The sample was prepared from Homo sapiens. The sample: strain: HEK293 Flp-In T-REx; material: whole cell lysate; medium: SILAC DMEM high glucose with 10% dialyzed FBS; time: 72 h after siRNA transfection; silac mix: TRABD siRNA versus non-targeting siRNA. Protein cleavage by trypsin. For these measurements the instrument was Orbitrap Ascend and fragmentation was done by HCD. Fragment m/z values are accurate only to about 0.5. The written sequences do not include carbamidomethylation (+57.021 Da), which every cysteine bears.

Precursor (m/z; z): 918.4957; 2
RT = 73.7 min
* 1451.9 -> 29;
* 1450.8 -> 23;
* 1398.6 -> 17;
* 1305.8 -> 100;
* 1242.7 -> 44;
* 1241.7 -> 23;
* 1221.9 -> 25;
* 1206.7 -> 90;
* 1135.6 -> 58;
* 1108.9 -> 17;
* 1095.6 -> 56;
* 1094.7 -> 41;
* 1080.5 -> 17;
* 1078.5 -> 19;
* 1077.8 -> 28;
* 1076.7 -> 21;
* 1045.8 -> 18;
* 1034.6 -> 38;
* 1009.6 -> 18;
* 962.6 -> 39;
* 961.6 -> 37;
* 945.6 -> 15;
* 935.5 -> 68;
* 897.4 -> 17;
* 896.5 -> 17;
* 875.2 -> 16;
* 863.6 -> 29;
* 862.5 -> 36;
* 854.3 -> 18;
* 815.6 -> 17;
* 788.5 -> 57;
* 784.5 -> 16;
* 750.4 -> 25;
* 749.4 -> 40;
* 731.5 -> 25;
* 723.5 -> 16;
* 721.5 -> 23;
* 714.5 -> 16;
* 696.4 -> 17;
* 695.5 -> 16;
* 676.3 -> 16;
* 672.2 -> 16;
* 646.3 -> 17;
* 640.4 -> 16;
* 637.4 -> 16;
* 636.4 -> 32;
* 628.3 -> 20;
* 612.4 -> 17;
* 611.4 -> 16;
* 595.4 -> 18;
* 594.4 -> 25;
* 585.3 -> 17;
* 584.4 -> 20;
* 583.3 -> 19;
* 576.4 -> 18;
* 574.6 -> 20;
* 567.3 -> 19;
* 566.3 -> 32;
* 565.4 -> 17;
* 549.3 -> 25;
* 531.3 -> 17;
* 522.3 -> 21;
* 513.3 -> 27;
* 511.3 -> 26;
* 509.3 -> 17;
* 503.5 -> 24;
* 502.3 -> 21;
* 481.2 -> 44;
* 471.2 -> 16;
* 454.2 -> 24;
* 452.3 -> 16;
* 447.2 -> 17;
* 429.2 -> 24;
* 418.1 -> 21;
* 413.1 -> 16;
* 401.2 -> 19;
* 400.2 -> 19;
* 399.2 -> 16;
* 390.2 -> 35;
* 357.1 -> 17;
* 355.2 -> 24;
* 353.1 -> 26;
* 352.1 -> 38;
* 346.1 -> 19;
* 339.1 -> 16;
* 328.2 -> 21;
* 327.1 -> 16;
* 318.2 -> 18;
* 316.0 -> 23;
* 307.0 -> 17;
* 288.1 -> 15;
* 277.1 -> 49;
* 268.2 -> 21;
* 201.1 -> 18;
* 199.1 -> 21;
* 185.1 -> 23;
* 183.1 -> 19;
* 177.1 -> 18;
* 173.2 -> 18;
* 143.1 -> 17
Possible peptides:
#1 SSVSGIVATVFGATGFLGR[+10.0083] 0.99
Mods: a heavy SILAC label on R19 | Explained intensity: 27% | Bonds covered: 12 of 18 | Protein: NADH dehydrogenase [ubiquinone] 1 alpha subcomplex subunit 9, mitochondrial (NDUFA9, Q16795) | Residues: 49-67 | Precursor neutral mass: 1834.977 Da | Order not fixed by the main ion series: S2-G5, A13-G15, L17-G18
Assignments: 185.1 [y1], 355.2 [y3], 390.2 [a5], 400.2 [b5-H2O], 418.1 [b5], 502.3 [y4], 513.3 [b6-H2O], 531.3 [b6], 612.4 [b7-H2O], 714.5 [y7-NH3], 731.5 [y7], 784.5 [b9-H2O], 788.5 [y8], 875.2 [y18²⁺], 935.5 [y9], 1034.6 [y10], 1135.6 [y11], 1206.7 [y12], 1305.8 [y13]